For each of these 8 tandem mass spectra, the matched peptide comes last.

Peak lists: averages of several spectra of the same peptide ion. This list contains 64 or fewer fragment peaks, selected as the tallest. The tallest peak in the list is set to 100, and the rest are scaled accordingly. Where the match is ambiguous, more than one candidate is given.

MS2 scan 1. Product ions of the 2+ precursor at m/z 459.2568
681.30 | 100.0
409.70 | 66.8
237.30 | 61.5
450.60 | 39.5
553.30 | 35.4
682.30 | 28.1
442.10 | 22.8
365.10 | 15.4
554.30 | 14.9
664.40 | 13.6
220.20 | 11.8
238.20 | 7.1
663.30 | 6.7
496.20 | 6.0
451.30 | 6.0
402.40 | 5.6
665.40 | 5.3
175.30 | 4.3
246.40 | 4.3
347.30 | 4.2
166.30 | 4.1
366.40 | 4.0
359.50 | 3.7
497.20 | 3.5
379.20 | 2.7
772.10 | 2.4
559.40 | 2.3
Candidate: VHQGHLAR
Match probability: 99%
Lower-ranked matches: nothing close
Chemical formula: C39H64N16O10
Bond coverage: 7 of 7
Source protein: Ribosomal RNA small subunit methyltransferase A (rsmA, P06992)
Organism: Escherichia coli
Residues whose order the peaks leave open: none
Annotated peaks: 175.30 is y1, 220.20 is b2-NH3, 237.30 is b2, 246.40 is y2, 347.30 is b3-H2O, 359.50 is y3, 365.10 is b3, 409.70 is y7^2, 450.60 is prec-H2O^2, 496.20 is y4, 553.30 is y5, 554.30 is y5+i, 559.40 is b5, 664.40 is y6-NH3, 665.40 is y6-NH3+i, 681.30 is y6, 682.30 is y6+i

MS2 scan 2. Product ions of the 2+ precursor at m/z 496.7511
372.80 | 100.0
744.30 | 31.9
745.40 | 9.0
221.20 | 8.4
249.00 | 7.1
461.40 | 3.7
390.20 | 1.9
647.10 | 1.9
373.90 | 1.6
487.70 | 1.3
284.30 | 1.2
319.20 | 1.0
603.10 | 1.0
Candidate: TFPWAASGR
Match probability: 99%
Lower-ranked matches: nothing close
Chemical formula: C46H65N13O12
Bond coverage: 3 of 8
Source protein: Dihydrolipoyl dehydrogenase (lpdA, P0A9P0)
Organism: Escherichia coli
Residues whose order the peaks leave open: T1-F2, P3-W4, S7-R9
Annotated peaks: 221.20 is a2, 249.00 is b2, 319.20 is y3, 372.80 is y7^2, 461.40 is y5, 744.30 is y7, 745.40 is y7+i

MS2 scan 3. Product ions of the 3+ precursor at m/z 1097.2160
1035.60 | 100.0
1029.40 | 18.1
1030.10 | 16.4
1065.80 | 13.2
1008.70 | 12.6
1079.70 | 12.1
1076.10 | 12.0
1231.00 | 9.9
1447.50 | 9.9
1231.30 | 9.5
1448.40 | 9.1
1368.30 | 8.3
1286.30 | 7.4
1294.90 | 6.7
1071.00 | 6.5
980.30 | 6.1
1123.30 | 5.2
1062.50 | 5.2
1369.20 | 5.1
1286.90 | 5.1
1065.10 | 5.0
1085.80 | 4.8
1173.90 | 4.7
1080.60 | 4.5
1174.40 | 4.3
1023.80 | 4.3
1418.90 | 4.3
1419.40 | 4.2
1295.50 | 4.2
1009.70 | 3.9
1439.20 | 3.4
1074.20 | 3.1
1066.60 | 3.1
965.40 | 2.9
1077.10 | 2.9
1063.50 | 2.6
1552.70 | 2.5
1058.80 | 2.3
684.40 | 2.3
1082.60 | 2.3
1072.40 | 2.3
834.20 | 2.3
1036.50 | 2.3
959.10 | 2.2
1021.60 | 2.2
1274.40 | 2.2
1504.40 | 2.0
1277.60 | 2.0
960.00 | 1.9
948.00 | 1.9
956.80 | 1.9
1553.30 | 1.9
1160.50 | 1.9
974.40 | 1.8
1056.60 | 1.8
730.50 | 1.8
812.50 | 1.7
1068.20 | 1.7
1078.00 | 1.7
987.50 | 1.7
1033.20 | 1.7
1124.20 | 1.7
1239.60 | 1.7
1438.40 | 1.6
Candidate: VSPIGTFQNTDNGPNEEADALYLIEQLGKR
Match probability: 90%
Lower-ranked matches: nothing close
Chemical formula: C143H225N39O50
Bond coverage: 9 of 29
Source protein: N-ethylmaleimide reductase (nemA, P77258)
Organism: Escherichia coli
Residues whose order the peaks leave open: V1-S2, P3-I4, G5-T6, N9-T10, P14-R30
Annotated peaks: 684.40 is b7-H2O, 980.30 is y17^2, 1008.70 is y18^2, 1029.40 is b20^2 or y28-H2O^3, 1035.60 is y28^3, 1065.80 is y19^2, 1123.30 is y20^2, 1231.00 is y22^2, 1294.90 is y23^2, 1368.30 is y24^2, 1447.50 is y26^2

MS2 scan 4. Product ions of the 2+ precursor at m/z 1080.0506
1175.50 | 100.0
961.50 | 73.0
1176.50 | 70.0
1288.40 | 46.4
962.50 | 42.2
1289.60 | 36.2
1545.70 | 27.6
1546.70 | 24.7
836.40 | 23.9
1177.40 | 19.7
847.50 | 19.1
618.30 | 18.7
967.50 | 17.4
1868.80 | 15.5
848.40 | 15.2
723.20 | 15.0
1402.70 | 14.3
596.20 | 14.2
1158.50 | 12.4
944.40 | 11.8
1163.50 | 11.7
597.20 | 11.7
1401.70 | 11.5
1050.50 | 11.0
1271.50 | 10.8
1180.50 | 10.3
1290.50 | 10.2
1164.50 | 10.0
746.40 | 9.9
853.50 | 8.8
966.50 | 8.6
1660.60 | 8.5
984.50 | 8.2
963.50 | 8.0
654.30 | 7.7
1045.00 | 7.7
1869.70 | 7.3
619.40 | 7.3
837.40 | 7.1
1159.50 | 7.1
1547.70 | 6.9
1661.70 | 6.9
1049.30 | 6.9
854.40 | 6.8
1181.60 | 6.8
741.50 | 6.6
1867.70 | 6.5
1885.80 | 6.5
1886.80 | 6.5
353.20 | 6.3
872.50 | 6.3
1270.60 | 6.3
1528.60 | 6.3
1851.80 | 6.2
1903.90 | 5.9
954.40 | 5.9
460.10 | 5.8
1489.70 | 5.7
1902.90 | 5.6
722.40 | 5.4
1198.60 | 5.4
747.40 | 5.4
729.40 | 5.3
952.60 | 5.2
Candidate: QQLEDGSLLTLNTQSAADVR
Match probability: 99%
Lower-ranked matches: nothing close
Chemical formula: C89H151N27O35
Bond coverage: 11 of 19
Source protein: Ferric citrate uptake sigma factor regulator FecR (fecR, P23485)
Organism: Escherichia coli
Residues whose order the peaks leave open: L3-E4, G6-S7, T10-L11, S15-A16, A17-R20
Annotated peaks: 353.20 is b3-NH3, 460.10 is y4, 596.20 is b5-H2O, 618.30 is y6, 619.40 is y6+i, 654.30 is b6-NH3, 729.40 is y7-NH3, 746.40 is y7, 747.40 is y7+i, 847.50 is y8, 853.50 is b8-H2O, 944.40 is y9-NH3, 961.50 is y9, 962.50 is y9+i, 966.50 is b9-H2O, 967.50 is b9-NH3, 984.50 is b9, 1158.50 is y11-NH3, 1159.50 is y11-NH3+i, 1175.50 is y11, 1176.50 is y11+i, 1180.50 is b11-H2O, 1198.60 is b11, 1270.60 is y12-H2O, 1271.50 is y12-NH3, 1288.40 is y12, 1289.60 is y12+i, 1401.70 is y13, 1528.60 is y15-NH3, 1545.70 is y15, 1546.70 is y15+i, 1660.60 is y16, 1661.70 is y16+i, 1867.70 is b18-H2O, 1868.80 is b18-NH3, 1869.70 is b18-NH3+i, 1902.90 is y18, 1903.90 is y18+i

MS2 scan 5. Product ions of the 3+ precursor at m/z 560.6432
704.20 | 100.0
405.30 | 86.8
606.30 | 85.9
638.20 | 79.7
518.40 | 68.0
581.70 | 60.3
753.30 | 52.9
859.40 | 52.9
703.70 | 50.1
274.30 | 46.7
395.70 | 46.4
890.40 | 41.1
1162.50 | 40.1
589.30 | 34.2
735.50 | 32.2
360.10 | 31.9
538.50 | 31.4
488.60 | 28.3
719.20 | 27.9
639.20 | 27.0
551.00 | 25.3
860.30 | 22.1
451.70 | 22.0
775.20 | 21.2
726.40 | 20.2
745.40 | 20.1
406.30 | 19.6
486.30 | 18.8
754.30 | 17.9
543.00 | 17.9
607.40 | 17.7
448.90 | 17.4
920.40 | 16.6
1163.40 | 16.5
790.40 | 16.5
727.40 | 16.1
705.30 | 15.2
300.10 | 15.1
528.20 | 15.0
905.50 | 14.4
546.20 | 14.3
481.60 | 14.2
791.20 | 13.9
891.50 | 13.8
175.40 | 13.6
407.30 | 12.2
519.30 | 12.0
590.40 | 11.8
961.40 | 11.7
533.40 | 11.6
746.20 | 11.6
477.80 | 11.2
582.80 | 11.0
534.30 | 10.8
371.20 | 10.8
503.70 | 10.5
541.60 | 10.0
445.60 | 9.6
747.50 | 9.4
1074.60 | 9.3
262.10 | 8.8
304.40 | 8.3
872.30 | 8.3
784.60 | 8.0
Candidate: PIPVAQLADADALMVR
Match probability: 99%
Lower-ranked matches: nothing close
Chemical formula: C74H126N20O22S
Bond coverage: 11 of 15
Source protein: Erythronate-4-phosphate dehydrogenase (pdxB, P05459)
Organism: Escherichia coli
Residues whose order the peaks leave open: P1-I2, P3-Q6
Annotated peaks: 274.30 is y2, 395.70 is b8^2, 405.30 is y3, 406.30 is y3+i, 445.60 is y8^2, 481.60 is y9^2, 488.60 is b10^2, 518.40 is y4, 519.30 is y4+i, 546.20 is b11^2, 581.70 is b12^2, 589.30 is y5, 590.40 is y5+i, 606.30 is b6, 607.40 is b6+i, 638.20 is b13^2, 703.70 is b14^2, 719.20 is b7, 735.50 is y14^2, 753.30 is b15^2, 775.20 is y7, 790.40 is b8, 890.40 is y8, 891.50 is y8+i, 905.50 is b9, 961.40 is y9, 1074.60 is y10, 1162.50 is b12, 1163.40 is b12+i

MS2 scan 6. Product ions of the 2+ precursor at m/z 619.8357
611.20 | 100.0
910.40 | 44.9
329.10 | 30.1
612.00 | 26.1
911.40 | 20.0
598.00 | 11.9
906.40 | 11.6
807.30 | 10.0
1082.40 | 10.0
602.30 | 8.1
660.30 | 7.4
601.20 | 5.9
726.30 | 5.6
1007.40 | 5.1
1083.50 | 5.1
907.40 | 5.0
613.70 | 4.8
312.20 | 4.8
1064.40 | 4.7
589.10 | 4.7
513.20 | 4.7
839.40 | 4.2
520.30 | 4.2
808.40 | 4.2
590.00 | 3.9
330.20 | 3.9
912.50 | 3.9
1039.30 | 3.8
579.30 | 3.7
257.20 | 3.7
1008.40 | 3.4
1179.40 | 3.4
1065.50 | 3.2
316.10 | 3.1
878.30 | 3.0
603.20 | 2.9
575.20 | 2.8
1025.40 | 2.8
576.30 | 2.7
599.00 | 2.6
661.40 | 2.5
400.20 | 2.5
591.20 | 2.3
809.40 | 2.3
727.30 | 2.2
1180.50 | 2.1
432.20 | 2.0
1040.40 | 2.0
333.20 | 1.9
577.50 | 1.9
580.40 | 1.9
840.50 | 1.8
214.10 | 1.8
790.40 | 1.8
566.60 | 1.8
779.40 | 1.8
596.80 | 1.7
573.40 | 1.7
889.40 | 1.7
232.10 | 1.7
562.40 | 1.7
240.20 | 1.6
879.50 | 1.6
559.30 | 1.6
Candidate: RGDAIFFVTGR
Match probability: 99%
Lower-ranked matches: nothing close
Chemical formula: C56H87N17O15
Bond coverage: 9 of 10
Source protein: Class B acid phosphatase (aphA, P0AE22)
Organism: Escherichia coli
Residues whose order the peaks leave open: G10-R11
Annotated peaks: 232.10 is y2, 316.10 is y3-NH3, 329.10 is b3, 333.20 is y3, 400.20 is b4, 432.20 is y4, 513.20 is b5, 579.30 is y5, 580.40 is y5+i, 611.20 is prec-H2O^2, 660.30 is b6, 661.40 is b6+i, 726.30 is y6, 727.30 is y6+i, 807.30 is b7, 808.40 is b7+i, 839.40 is y7, 840.50 is y7+i, 889.40 is b8-NH3, 906.40 is b8, 907.40 is b8+i, 910.40 is y8, 911.40 is y8+i, 1025.40 is y9, 1082.40 is y10, 1083.50 is y10+i

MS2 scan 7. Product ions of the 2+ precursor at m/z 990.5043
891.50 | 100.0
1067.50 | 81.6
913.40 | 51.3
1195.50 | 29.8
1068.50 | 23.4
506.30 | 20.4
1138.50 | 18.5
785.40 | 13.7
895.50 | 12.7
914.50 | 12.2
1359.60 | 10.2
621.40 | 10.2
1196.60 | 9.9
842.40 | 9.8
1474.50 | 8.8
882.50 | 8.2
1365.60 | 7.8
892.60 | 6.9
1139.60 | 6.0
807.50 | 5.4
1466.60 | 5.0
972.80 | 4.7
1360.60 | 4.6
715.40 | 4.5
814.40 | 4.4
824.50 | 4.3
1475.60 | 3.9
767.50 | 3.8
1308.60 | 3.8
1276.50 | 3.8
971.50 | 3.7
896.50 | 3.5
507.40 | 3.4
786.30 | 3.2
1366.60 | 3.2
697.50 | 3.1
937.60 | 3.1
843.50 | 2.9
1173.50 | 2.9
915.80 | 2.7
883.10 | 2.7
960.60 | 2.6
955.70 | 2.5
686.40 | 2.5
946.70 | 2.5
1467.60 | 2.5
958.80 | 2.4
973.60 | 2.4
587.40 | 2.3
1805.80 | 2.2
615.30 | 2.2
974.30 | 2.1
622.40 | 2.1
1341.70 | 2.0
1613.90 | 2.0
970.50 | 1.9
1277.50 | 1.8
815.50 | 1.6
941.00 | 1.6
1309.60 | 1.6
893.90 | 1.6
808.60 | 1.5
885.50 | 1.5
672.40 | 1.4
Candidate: VVPAFTGLGAPYWDPYAR
Match probability: 99%
Lower-ranked matches: nothing close
Chemical formula: C96H134N22O24
Bond coverage: 13 of 17
Source protein: Glycerol kinase (glpK, P0A6F3)
Organism: Escherichia coli
Residues whose order the peaks leave open: P3-A4, P15-A17
Annotated peaks: 506.30 is y4, 507.40 is y4+i, 587.40 is a6, 615.30 is b6, 621.40 is y5, 622.40 is y5+i, 672.40 is b7, 767.50 is b8-H2O, 785.40 is b8, 786.30 is b8+i, 814.40 is a9, 824.50 is b9-H2O, 842.40 is b9, 843.50 is b9+i, 882.50 is y16-H2O^2, 891.50 is y16^2, 895.50 is b10-H2O, 896.50 is b10-H2O+i, 913.40 is b10, 914.50 is b10+i, 970.50 is y7, 1067.50 is y8, 1068.50 is y8+i, 1138.50 is y9, 1139.60 is y9+i, 1173.50 is b12, 1195.50 is y10, 1196.60 is y10+i, 1308.60 is y11, 1309.60 is y11+i, 1341.70 is b13-H2O, 1359.60 is b13, 1360.60 is b13+i, 1365.60 is y12, 1366.60 is y12+i, 1466.60 is y13, 1467.60 is y13+i, 1474.50 is b14, 1475.60 is b14+i, 1613.90 is y14, 1805.80 is b17

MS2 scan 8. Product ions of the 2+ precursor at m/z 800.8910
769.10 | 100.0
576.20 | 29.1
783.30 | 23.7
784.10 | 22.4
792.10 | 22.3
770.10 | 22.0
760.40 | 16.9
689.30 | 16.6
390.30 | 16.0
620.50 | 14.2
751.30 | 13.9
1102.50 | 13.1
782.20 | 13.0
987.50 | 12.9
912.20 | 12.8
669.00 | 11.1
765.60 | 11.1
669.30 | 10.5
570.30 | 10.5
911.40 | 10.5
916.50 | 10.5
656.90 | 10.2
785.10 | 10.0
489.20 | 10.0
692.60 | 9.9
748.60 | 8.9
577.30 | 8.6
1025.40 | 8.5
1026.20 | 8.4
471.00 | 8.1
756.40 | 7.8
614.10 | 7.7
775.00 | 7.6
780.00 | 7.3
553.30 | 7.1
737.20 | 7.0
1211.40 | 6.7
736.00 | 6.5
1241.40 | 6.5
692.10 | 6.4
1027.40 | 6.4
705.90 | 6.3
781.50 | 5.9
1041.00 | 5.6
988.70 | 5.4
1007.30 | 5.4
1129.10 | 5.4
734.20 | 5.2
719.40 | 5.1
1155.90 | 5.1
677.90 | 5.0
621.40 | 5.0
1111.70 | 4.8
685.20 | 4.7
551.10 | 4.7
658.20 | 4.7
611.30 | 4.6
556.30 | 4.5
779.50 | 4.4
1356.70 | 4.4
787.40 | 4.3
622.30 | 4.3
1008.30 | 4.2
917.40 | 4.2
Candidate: VM(+15.99)DHDANIISVSQR
Match probability: 99%
Lower-ranked matches: nothing close
Chemical formula: C65H109N21O24S
Bond coverage: 10 of 13
Source protein: Glycerol kinase (glpK, P0A6F3)
Organism: Escherichia coli
Residues whose order the peaks leave open: N7-I8, S12-R14
Annotated peaks: 390.30 is y3, 489.20 is y4, 576.20 is y5, 577.30 is y5+i, 614.10 is b5, 620.50 is y11^2, 669.00 is y12-H2O^2, 677.90 is y12^2, 685.20 is b6, 689.30 is y6, 751.30 is y13^2, 782.20 is b7-NH3, 792.10 is prec-H2O^2, 912.20 is b8, 916.50 is y8, 917.40 is y8+i, 987.50 is y9, 1007.30 is b9-H2O, 1025.40 is b9, 1102.50 is y10, 1211.40 is b11

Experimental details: The material is from Escherichia coli. Spectra were acquired by CID fragmentation. Expect fragment mass errors of up to 0.5 m/z.